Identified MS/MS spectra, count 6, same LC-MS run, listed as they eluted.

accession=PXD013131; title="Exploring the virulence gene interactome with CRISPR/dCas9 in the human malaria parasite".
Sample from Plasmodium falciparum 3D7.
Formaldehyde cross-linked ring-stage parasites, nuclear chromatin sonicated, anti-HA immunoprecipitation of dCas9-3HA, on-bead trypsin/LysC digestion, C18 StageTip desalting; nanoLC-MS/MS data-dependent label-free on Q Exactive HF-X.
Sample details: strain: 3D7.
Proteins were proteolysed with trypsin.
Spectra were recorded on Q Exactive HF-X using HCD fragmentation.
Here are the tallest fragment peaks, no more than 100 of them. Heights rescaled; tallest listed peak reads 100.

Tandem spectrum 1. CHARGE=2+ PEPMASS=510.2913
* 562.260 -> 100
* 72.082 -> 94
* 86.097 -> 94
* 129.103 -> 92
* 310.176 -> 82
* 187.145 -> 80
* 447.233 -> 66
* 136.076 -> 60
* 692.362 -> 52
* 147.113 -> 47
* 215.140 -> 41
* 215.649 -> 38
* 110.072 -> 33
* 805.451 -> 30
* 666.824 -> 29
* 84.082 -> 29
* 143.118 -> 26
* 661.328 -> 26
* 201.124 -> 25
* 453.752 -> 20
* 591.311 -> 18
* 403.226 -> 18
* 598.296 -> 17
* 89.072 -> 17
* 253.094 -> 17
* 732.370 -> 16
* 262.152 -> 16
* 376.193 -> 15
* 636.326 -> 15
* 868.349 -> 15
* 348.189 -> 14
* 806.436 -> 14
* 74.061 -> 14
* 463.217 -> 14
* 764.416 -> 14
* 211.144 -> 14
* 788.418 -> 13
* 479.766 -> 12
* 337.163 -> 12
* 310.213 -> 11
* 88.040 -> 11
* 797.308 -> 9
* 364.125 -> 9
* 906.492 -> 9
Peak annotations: 147.113 -> y1; 348.189 -> y3; 463.217 -> y4; 591.311 -> y5; 692.362 -> y6; 805.451 -> y7; 403.226 -> y7²⁺; 906.492 -> y8; 453.752 -> y8²⁺; 215.140 -> b2; 129.103 -> y1-H2O; 788.418 -> y7-NH3; 310.213 -> b3-H2O; 187.145 -> a2; 74.061 -> imm T; 84.082 -> imm K-NH3; 86.097 -> imm L/I; 88.040 -> imm D
Peptide call: LTITKDNSK (confident)
Explained intensity: 43%
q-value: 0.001
Measured neutral mass: 1018.568 Da

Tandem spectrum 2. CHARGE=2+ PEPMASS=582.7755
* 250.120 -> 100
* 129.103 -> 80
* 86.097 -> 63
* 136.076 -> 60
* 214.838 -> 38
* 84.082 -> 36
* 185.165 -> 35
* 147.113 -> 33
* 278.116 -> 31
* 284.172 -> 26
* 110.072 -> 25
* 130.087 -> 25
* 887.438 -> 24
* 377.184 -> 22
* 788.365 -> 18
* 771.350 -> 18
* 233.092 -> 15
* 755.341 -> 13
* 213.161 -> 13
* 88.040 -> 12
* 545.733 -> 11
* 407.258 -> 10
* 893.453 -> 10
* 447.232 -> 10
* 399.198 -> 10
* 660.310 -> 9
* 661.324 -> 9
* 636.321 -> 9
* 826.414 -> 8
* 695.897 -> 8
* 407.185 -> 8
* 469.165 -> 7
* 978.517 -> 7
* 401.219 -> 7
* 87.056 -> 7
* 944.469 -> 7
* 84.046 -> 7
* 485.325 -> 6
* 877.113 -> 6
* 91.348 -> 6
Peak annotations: 147.113 -> y1; 284.172 -> y2; 399.198 -> y3; 660.310 -> y5; 788.365 -> y6; 887.438 -> y7; 278.116 -> b2; 377.184 -> b3; 129.103 -> y1-H2O; 130.087 -> y1-NH3; 771.350 -> y6-NH3; 87.056 -> a1; 250.120 -> a2; 84.046 -> imm Q-NH3; 84.082 -> imm K-NH3; 88.040 -> imm D; 110.072 -> imm H; 136.076 -> imm Y
Peptide call: NYVQNFDHK (confident)
Explained intensity: 64%
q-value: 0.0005
Measured neutral mass: 1163.536 Da

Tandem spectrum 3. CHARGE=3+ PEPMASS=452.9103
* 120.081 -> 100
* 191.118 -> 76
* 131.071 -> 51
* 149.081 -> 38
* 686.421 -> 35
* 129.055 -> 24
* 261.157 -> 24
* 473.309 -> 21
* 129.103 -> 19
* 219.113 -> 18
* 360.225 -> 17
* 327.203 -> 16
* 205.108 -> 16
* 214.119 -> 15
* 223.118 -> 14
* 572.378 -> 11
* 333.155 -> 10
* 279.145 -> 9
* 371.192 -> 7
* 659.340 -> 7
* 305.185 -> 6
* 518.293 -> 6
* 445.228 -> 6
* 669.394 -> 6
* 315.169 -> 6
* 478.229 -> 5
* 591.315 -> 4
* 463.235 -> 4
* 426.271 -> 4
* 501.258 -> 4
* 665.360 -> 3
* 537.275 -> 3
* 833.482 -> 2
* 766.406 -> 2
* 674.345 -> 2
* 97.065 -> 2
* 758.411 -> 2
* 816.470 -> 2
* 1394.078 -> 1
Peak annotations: 305.185 -> y3; 518.293 -> y5; 665.360 -> y6; 766.406 -> y7; 315.169 -> b3; 478.229 -> b4; 591.315 -> b5; 129.103 -> y1-H2O; 501.258 -> y5-NH3; 149.081 -> b3-H2O²⁺; 674.345 -> b6-H2O; 120.081 -> imm F
Peptide call: KEGYITFNVTGK (confident)
Explained intensity: 33%
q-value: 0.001
Measured neutral mass: 1355.709 Da
Apparently also in the isolation window: AFNVLVNK (2+), giving 219.113 -> b2; 261.157 -> y2; 333.155 -> b3; 360.225 -> y3; 473.309 -> y4; 572.378 -> y5; 686.421 -> y6; 833.482 -> y7

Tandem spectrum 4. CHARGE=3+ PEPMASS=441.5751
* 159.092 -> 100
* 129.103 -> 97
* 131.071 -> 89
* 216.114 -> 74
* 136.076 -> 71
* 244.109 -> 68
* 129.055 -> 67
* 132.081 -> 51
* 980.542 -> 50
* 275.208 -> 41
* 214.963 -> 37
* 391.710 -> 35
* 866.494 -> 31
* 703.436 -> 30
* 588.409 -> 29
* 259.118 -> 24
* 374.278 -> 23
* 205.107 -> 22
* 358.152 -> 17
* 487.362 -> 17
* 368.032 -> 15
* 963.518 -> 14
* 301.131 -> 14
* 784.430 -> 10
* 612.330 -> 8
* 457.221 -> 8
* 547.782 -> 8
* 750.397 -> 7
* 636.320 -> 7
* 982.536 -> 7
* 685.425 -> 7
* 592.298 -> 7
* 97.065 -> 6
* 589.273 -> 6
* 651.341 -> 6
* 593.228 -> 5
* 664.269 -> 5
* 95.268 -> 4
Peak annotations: 275.208 -> y2; 374.278 -> y3; 487.362 -> y4; 588.409 -> y5; 703.436 -> y6; 866.494 -> y7; 980.542 -> y8; 612.330 -> y10²⁺; 457.221 -> b4; 685.425 -> y6-H2O; 963.518 -> y8-NH3; 129.103 -> a2; 216.114 -> internal GW-CO; 244.109 -> internal GW; 301.131 -> internal WN; 358.152 -> internal GWN; 136.076 -> imm Y; 159.092 -> imm W
Peptide call: VGWNYDTLVKK (confident)
Explained intensity: 63%
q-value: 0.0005
Measured neutral mass: 1321.703 Da

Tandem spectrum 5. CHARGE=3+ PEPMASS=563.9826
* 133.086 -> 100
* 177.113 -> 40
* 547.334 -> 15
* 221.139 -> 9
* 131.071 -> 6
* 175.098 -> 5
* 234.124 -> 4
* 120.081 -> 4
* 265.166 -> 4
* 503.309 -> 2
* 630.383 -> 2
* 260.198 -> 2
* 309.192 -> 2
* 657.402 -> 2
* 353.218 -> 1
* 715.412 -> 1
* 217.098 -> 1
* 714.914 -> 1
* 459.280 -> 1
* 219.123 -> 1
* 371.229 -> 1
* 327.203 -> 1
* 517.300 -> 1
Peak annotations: 260.198 -> y2; 517.300 -> y4; 630.383 -> y5; 657.402 -> y11²⁺; 714.914 -> y12²⁺; 371.229 -> y3-H2O; 234.124 -> a2; 120.081 -> imm F; 715.412 -> y12²⁺ isotope
Peptide call: NFDLRPGFIIQELK (fairly confident)
Explained intensity: 9%
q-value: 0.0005
Measured neutral mass: 1688.926 Da

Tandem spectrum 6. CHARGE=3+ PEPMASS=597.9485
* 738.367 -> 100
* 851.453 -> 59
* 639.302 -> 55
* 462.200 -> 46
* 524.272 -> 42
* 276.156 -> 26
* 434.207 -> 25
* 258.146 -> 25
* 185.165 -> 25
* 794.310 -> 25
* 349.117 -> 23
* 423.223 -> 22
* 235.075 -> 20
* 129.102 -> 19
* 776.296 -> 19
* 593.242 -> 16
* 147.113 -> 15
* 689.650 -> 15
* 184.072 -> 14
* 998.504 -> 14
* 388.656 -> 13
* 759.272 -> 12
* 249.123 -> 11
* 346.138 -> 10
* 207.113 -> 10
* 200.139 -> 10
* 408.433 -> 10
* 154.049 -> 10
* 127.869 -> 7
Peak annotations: 147.113 -> y1; 276.156 -> y2; 423.223 -> y3; 524.272 -> y4; 639.302 -> y5; 738.367 -> y6; 851.453 -> y7; 235.075 -> b2; 349.117 -> b3; 462.200 -> b4; 593.242 -> b5; 794.310 -> b7; 129.102 -> y1-H2O; 258.146 -> y2-H2O; 434.207 -> a4; 249.123 -> internal TF
Peptide call: SM(ox)NIMNSFLVDTFEK (confident)
Explained intensity: 76%
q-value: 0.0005
Measured neutral mass: 1790.824 Da